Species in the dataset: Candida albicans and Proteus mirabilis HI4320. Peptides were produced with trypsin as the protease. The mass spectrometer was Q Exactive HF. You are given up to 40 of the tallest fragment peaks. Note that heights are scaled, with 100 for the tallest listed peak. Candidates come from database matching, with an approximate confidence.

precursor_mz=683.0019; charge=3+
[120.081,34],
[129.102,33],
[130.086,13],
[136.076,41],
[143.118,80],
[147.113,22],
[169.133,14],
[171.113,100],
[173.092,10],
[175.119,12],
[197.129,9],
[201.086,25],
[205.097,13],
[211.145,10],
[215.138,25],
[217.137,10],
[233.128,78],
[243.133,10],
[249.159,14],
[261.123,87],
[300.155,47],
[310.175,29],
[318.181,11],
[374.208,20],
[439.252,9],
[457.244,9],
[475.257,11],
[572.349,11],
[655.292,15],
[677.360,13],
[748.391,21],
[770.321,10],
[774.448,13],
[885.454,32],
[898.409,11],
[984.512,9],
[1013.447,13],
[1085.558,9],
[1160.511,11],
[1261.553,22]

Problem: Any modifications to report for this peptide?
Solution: No modification to report.

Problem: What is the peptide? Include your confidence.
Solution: VAELPYITFDKDSEEYK (99%)

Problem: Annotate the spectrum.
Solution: 147.113 [y1 +K]; 310.175 [y2 +Y]; 655.292 [y5 +SEE]; 770.321 [y6 +D]; 898.409 [y7 +K]; 1013.447 [y8 +D]; 1160.511 [y9 +F]; 1261.553 [y10 +T]; 171.113 [b2 +VA]; 300.155 [b3 +E]; 129.102 [y1-H2O]; 130.086 [y1-NH3]; 143.118 [a2]; 173.092 [AE-CO internal]; 197.129 [IT-H2O internal]; 201.086 [AE internal]; 211.145 [LP internal]; 215.138 [IT internal]; 233.128 [PY-CO internal]; 243.133 [EL internal]; 261.123 [PY internal]; 374.208 [LPY internal]; 475.257 [PYIT internal]; 120.081 [F immonium]; 136.076 [Y immonium]
Probably co-isolated: FGIVEGLM[Oxidation]TTVHATTATQR [z=3] - 175.119 [y1]; 205.097 [b2]; 318.181 [b3]; 677.360 [y6]; 748.391 [y7]; 885.454 [y8]